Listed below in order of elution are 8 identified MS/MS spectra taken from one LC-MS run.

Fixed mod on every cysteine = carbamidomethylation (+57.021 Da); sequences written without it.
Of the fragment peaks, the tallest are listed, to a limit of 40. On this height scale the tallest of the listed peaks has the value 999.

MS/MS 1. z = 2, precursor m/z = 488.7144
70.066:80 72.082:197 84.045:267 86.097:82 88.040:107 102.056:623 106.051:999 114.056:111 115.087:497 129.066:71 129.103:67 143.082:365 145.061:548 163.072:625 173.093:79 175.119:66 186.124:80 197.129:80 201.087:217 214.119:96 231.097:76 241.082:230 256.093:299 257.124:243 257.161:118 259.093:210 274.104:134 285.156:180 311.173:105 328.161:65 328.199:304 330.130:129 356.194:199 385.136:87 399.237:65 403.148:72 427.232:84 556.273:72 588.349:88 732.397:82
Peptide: AAGGVAEEEGS (confident, 99%)
Calculated monoisotopic mass: 975.4145 Da
Share of listed intensity explained: 83%
Bond coverage: 7 of 10
Species: Gibberella zeae
Residues whose order the peaks leave open: none
Assigned peaks: y1+ at 106.051 | y2+ at 163.072 | E immonium at 102.056 | y2-H2O+ at 145.061 | a2+ at 115.087 | b2+ at 143.082 | a5+ at 328.199 | E-H2O immonium at 84.045 | b4+ at 257.124 | int EE-H2O at 241.082 | int AE at 201.087 | int EE at 259.093 | b5+ at 356.194 | V immonium at 72.082 | int AGGV at 285.156 | y3-H2O+ at 274.104 | int AEE at 330.130 | y1-H2O+ at 88.040 | int GGV at 214.119 | b6+ at 427.232 | int AE-CO at 173.093 | int EE-CO at 231.097 | b7+ at 556.273 | y4-H2O+ at 403.148 | int AG at 129.066 | a6+ at 399.237

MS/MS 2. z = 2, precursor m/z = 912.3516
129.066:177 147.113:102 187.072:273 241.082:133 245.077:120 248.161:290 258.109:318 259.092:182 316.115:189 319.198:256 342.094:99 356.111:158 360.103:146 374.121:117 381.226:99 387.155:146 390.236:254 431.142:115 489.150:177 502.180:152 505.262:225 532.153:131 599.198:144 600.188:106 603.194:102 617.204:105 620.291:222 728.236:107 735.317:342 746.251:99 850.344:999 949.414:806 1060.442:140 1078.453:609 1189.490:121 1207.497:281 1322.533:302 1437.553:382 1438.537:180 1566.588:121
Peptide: AGEEDDEEVDDDDAATK (confident, 99%)
Calculated monoisotopic mass: 1822.6865 Da
Share of listed intensity explained: 93%
Bond coverage: 15 of 16
Species: Gibberella zeae
Residues whose order the peaks leave open: A1-G2
Assigned peaks: y8+ at 850.344 | y9+ at 949.414 | y10+ at 1078.453 | y13+ at 1437.553 | y7+ at 735.317 | b3+ at 258.109 | y12+ at 1322.533 | y2+ at 248.161 | y11+ at 1207.497 | int GE at 187.072 | y3+ at 319.198 | y4+ at 390.236 | y5+ at 505.262 | y6+ at 620.291 | int GEE at 316.115 | int EE at 259.092 | b2+ at 129.066 | int EEDD at 489.150 | int EED-H2O at 356.111 | b5+ at 502.180 | int EDD at 360.103 | b4+ at 387.155 | b6-H2O+ at 599.198 | y10-H2O+ at 1060.442 | int EE-H2O at 241.082 | y11-H2O+ at 1189.490 | y14+ at 1566.588 | int ED at 245.077 | int EED at 374.121 | int GEED at 431.142 | b7-H2O+ at 728.236 | b6+ at 617.204 | y1+ at 147.113 | b7+ at 746.251 | int EDD-H2O at 342.094

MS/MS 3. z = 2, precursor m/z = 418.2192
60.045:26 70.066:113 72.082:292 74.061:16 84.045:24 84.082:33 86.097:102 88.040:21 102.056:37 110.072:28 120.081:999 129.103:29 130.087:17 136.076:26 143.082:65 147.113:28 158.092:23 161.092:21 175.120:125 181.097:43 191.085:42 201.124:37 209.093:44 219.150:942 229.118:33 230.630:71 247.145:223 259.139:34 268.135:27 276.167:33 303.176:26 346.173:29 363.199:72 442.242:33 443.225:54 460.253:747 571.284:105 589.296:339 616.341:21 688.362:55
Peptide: FVEPSTR (confident, 99%)
Calculated monoisotopic mass: 834.4236 Da
Share of listed intensity explained: 89%
Bond coverage: 6 of 6
Species: Gibberella zeae
Residues whose order the peaks leave open: none
Assigned peaks: F immonium at 120.081 | a2+ at 219.150 | y4+ at 460.253 | y5+ at 589.296 | V immonium at 72.082 | b2+ at 247.145 | y1+ at 175.120 | P immonium at 70.066 | y5-H2O+ at 571.284 | y3+ at 363.199 | y4++ at 230.630 | y6+ at 688.362 | y4-NH3+ at 443.225 | E immonium at 102.056 | int VE-CO at 201.124 | y2-NH3+ at 259.139 | y4-H2O+ at 442.242 | int VE at 229.118 | y2+ at 276.167 | y3-NH3+ at 346.173 | S immonium at 60.045 | E-H2O immonium at 84.045 | y1-NH3+ at 158.092 | T immonium at 74.061

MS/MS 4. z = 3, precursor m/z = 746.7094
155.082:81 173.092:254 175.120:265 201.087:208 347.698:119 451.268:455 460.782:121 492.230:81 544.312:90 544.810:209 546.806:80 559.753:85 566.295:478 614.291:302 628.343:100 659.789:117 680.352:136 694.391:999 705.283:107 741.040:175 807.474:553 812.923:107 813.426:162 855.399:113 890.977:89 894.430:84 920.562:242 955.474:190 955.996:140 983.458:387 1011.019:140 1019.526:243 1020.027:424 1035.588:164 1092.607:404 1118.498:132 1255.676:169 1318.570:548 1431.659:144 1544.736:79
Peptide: AEQERPGSQYGDLIKDYIR (confident, 99%)
Calculated monoisotopic mass: 2237.1077 Da
Share of listed intensity explained: 88%
Bond coverage: 13 of 18
Species: Gibberella zeae
Residues whose order the peaks leave open: A1-E2, Q3-E4, P6-S8, Y17-I18
Assigned peaks: y5+ at 694.391 | y6+ at 807.474 | b12+ at 1318.570 | y4+ at 566.295 | y3+ at 451.268 | y17++ isotope at 1020.027 | y9+ at 1092.607 | b9+ at 983.458 | b5+ at 614.291 | y1+ at 175.120 | a2+ at 173.092 | y17++ at 1019.526 | y7+ at 920.562 | b2+ at 201.087 | precursor-NH3+++ at 741.040 | y10+ at 1255.676 | y8+ at 1035.588 | y14++ isotope at 813.426 | b13+ at 1431.659 | y17-NH3++ at 1011.019 | y7++ at 460.782 | y5++ at 347.698 | b12++ at 659.789 | b8+ at 855.399 | y14++ at 812.923 | y10++ at 628.343 | y15++ at 890.977 | b16++ at 894.430 | int PG at 155.082 | b9++ at 492.230 | y9++ at 546.806 | b14+ at 1544.736

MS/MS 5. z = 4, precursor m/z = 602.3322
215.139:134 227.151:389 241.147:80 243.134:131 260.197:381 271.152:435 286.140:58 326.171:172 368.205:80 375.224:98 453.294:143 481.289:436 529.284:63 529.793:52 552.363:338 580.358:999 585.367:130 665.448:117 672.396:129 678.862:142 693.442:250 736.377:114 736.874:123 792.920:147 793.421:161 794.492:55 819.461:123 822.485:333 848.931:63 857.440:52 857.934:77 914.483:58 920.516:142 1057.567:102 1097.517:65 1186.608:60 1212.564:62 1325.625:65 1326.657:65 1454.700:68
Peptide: RNPIVIELDGLEHTFSPIDIK (confident, 99%)
Calculated monoisotopic mass: 2405.2955 Da
Share of listed intensity explained: 88%
Bond coverage: 16 of 20
Species: Gibberella zeae
Residues whose order the peaks leave open: R1-N2, G10-L11, P17-I18, I20-K21
Assigned peaks: b5+ at 580.358 | b4+ at 481.289 | b2+ at 271.152 | y2+ at 260.197 | a5+ at 552.363 | b7+ at 822.485 | b6+ at 693.442 | int PID at 326.171 | y14++ isotope at 793.421 | y14++ at 792.920 | a4+ at 453.294 | y12++ at 678.862 | y8+ at 920.516 | int IE-CO at 215.139 | int IE at 243.134 | y5+ at 585.367 | y6+ at 672.396 | y7+ at 819.461 | y13++ isotope at 736.874 | a6+ at 665.448 | y13++ at 736.377 | y9+ at 1057.567 | y3+ at 375.224 | b4++ at 241.147 | b3+ at 368.205 | y15++ isotope at 857.934 | y9++ at 529.284 | y15-NH3++ at 848.931 | y10+ at 1186.608 | int LDG at 286.140 | a7+ at 794.492 | y15++ at 857.440

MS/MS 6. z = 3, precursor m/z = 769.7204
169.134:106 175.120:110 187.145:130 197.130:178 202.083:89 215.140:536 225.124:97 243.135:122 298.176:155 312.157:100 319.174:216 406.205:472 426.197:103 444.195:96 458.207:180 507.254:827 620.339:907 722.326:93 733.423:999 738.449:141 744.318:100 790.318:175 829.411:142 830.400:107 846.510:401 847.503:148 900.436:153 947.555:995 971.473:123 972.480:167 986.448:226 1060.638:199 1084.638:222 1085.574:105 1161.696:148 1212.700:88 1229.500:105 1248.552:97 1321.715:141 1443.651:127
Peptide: EISGGSSDGPVCTITLLLTSGSR (confident, 99%)
Calculated monoisotopic mass: 2306.1424 Da
Share of listed intensity explained: 77%
Bond coverage: 13 of 22
Residues whose order the peaks leave open: E1-I2, S3-G9, P10-V11, G21-S22
Assigned peaks: y7+ at 733.423 | y9+ at 947.555 | y6+ at 620.339 | y5+ at 507.254 | a2+ at 215.140 | y4+ at 406.205 | y8+ at 846.510 | b11+ at 986.448 | y3+ at 319.174 | y10+ at 1060.638 | int PVCT at 458.207 | int PV at 197.130 | b9+ at 790.318 | y11+ at 1161.696 | y12+ at 1321.715 | b15-H2O+ at 1443.651 | b2+ at 243.135 | y1+ at 175.120 | int PV-CO at 169.134 | b5-H2O+ at 426.197 | b3-H2O+ at 312.157 | b2-H2O+ at 225.124 | int SGG at 202.083

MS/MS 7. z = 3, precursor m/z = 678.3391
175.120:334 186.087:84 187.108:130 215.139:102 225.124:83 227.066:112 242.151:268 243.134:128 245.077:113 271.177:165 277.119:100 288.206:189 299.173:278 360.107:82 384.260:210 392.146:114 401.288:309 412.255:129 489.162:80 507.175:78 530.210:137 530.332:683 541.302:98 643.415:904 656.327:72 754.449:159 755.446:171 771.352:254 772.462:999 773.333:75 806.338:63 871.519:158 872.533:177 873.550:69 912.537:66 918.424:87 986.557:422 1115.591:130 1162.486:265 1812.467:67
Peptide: LQGIEDDFEDVELEILR (confident, 99%)
Calculated monoisotopic mass: 2032.0001 Da
Share of listed intensity explained: 87%
Bond coverage: 15 of 16
Species: Gibberella zeae
Residues whose order the peaks leave open: L1-Q2
Assigned peaks: y6+ at 772.462 | y5+ at 643.415 | y4+ at 530.332 | y8+ at 986.557 | y1+ at 175.120 | y3+ at 401.288 | b3+ at 299.173 | b2+ at 242.151 | b10+ at 1162.486 | b7+ at 771.352 | y3-NH3+ at 384.260 | y2+ at 288.206 | a3+ at 271.177 | y6-H2O+ at 754.449 | y7+ at 871.519 | y9+ at 1115.591 | b4+ at 412.255 | int IE at 243.134 | int DFE at 392.146 | int ED at 245.077 | int ED-H2O at 227.066 | int IE-CO at 215.139 | int FE at 277.119 | b5+ at 541.302 | b8+ at 918.424 | int QG at 186.087 | b2-NH3+ at 225.124 | int EDD at 360.107 | int EDDF at 507.175 | b6+ at 656.327

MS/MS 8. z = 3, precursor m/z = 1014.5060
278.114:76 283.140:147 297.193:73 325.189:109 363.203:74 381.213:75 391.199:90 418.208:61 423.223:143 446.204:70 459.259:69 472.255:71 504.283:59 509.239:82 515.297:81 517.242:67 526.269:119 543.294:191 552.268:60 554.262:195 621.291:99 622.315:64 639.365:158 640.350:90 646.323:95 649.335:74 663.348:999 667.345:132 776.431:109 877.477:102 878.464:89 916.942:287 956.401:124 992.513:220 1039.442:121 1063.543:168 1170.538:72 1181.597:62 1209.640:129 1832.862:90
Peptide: GYGIYIPGGIFAPPLDESMADTIPANYAK (fairly confident, 90%)
Calculated monoisotopic mass: 3040.4892 Da
Share of listed intensity explained: 75%
Bond coverage: 11 of 28
Species: Gibberella zeae
Residues whose order the peaks leave open: G1-G3, P7-A12, P13-M19, P24-N26, Y27-K29
Assigned peaks: y6+ at 663.348 | y17++ at 916.942 | y9+ at 992.513 | b5+ at 554.262 | int PGGIFA at 543.294 | y10+ at 1063.543 | int PAN at 283.140 | int PPLD at 423.223 | b6+ at 667.345 | b12+ at 1209.640 | a5+ at 526.269 | y7+ at 776.431 | int IPGG at 325.189 | y8+ at 877.477 | y6-NH3+ at 646.323 | b4+ at 391.199 | y17+ at 1832.862 | b3+ at 278.114 | y3+ at 381.213 | y3-H2O+ at 363.203 | b6-H2O+ at 649.335 | int PGGIF at 472.255 | int PANY at 446.204 | int PANYA at 517.242 | int PPLDE at 552.268

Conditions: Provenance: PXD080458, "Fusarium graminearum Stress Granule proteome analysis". Sample organism: Fusarium graminearum. Conditions of this sample: extract: stress granule-enriched fraction. The digestion used trypsin. Data were collected on Q Exactive.